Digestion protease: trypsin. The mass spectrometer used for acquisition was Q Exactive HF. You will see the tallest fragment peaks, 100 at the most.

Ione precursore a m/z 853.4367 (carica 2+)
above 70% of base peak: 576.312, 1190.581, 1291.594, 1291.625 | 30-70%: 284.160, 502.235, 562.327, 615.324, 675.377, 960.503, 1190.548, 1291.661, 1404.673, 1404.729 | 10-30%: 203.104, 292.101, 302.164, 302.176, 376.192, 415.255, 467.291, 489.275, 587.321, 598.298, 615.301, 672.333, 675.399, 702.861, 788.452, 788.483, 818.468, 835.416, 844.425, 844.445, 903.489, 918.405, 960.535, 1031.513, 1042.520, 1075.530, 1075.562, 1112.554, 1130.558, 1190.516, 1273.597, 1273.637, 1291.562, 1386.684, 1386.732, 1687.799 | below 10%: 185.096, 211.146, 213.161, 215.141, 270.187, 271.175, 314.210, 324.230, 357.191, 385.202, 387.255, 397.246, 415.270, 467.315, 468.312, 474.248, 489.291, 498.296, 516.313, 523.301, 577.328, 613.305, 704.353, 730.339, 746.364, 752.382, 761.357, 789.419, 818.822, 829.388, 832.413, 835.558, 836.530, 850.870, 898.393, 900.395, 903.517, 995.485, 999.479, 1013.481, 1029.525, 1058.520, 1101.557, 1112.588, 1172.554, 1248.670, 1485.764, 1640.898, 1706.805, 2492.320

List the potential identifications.
TTVLTDDGDLVSLSNR (0.99)

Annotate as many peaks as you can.
203.104,b2
213.161,VL internal
215.141,LT internal
284.160,b3-H2O
302.176,b3
314.210,TVL internal
376.192,y3
397.246,b4-H2O
415.255,b4
489.275,y4
498.296,b5-H2O
516.313,b5
576.312,y5
675.377,y6
702.861,y13++
746.364,b7
752.382,y14++
788.452,y7
844.425,precursor-H2O++
900.395,b9-H2O
903.489,y8
918.405,b9
960.503,y9
1013.481,b10-H2O
1058.520,y10-NH3
1075.530,y10
1112.554,b11-H2O
1130.558,b11
1172.554,y11-H2O
1190.581,y11
1273.597,y12-H2O
1291.625,y12
1386.684,y13-H2O
1404.673,y13
1485.764,y14-H2O